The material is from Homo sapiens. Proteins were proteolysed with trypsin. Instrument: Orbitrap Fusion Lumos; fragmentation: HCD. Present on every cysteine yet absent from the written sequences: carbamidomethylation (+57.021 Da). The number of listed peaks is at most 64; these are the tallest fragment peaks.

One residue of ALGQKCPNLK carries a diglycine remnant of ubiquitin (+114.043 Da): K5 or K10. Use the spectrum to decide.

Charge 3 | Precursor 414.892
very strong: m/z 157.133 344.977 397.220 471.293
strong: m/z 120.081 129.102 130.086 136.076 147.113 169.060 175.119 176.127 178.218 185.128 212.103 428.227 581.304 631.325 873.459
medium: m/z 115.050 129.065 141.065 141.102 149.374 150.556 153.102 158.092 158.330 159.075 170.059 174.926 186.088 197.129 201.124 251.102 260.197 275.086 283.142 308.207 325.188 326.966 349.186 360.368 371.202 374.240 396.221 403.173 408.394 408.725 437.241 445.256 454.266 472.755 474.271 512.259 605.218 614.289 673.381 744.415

The residue carrying it is K5: ALGQK(+114.04)CPNLK. The site that agrees with y1 at 147.113, y4 at 471.293 and y5 at 631.325 is K5 and not K10.

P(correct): 0.99
Ions assigned: 147.113 y1, 260.197 y2, 374.240 y3, 471.293 y4, 631.325 y5, 873.459 y6, 185.128 b2, 129.102 y1-H2O, 130.086 y1-NH3, 454.266 y4-NH3, 614.289 y5-NH3, 157.133 a2, 325.188 int PNL, 428.227 int GQK(+114.04)